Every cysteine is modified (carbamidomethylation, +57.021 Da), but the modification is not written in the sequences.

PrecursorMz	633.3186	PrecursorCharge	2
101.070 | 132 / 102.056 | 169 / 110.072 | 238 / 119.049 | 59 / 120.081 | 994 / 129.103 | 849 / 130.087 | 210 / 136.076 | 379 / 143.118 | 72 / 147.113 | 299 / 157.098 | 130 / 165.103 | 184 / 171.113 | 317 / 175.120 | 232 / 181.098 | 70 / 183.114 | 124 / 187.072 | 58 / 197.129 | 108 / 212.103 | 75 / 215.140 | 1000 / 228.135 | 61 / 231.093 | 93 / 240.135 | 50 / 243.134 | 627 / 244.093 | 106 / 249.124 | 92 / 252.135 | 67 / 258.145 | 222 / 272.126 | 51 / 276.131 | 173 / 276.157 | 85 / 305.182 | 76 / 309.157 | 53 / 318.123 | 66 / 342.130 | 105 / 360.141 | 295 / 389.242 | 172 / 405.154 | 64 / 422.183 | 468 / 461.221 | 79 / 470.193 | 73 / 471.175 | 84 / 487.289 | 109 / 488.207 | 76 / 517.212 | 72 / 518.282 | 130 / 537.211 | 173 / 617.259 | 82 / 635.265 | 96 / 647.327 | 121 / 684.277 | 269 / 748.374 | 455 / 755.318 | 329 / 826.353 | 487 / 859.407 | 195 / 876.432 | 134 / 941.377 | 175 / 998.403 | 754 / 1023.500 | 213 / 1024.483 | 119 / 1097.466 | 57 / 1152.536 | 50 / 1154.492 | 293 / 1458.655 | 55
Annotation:
- y1, 147.113
- y2, 276.157
- y3, 389.242
- y4, 518.282
- y5, 647.327
- y6, 748.374
- y7, 876.432
- y8, 1023.500
- y9, 1152.536
- b2, 243.134
- y1-18, 129.103
- y1-17, 130.087
- y2-18, 258.145
- y7-17, 859.407
- a2, 215.140
- int(TEE-18), 342.130
- int(TEE), 360.141
- immonium Q, 101.070
- immonium E, 102.056
- immonium F, 120.081
ID: IEFQTEEIEK
How sure: 0.99
Other contenders: none
Modifications: none | Calculated monoisotopic mass: 1264.6187 Da | Explained intensity: 49% | From protein: RNA polymerase sigma factor RpoD (rpoD, A0AA87NSL8) | Residues whose order the peaks leave open: none
Probable co-eluting peptide: IGVGDAAFDSCR, charge 2, m/z 634.29; its peaks: b2 171.113, y1 175.120, y3 422.183, y4 537.211, y5 684.277, y6 755.318, y7 826.353, y8 941.377, y9 998.403, y10 1097.466, y11 1154.492

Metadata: The sample: material: cell pellet. Protease for the digest: trypsin. Run on Q Exactive.